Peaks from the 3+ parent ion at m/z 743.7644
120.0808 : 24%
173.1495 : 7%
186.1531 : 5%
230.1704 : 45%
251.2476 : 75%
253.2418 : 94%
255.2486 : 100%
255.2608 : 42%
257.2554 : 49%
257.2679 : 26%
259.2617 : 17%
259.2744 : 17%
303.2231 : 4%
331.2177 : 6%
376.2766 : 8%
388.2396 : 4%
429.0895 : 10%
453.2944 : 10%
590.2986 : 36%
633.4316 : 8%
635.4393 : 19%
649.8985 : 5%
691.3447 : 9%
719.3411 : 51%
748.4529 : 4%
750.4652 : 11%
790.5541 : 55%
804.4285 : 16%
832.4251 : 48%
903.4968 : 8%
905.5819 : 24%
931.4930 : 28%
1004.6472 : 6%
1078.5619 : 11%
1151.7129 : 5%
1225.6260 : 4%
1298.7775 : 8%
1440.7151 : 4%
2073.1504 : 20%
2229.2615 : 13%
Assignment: (+229.16)-TGSDELVFFVN(+0.98)GK(+229.16)K(+229.16) [99%]
Calculated monoisotopic mass: 2228.2661 Da
Precursor error: +2.4 ppm
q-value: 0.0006
Precursor neutral mass: 2228.271 Da
Order taken from the database: S3-D4, G12-K13
Peak identities: 120.0808 is immonium F, 230.1704 is whole tag, 303.2231 is a1, 331.2177 is b1, 376.2766 is y1, 388.2396 is b2, 453.2944 is y4(2+), 590.2986 is b4, 649.8985 is y7(2+), 691.3447 is a5, 719.3411 is b5, 790.5541 is y3, 804.4285 is a6, 832.4251 is b6, 903.4968 is a7, 905.5819 is y4, 931.4930 is b7, 1004.6472 is y5, 1078.5619 is b8, 1151.7129 is y6, 1225.6260 is b9, 1298.7775 is y7, 2229.2615 is precursor

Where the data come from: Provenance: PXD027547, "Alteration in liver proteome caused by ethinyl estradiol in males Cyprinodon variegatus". Organism of origin: Cyprinodon variegatus. Experimental condition: run type: fraction series; material: liver; sex: male; TMT mix: 5 ethinyl estradiol 100 ng/L pools and 5 solvent control (DMSO) pools; time: 7 days exposure. Proteins were cut into peptides with trypsin. Data were collected on LTQ Orbitrap Elite.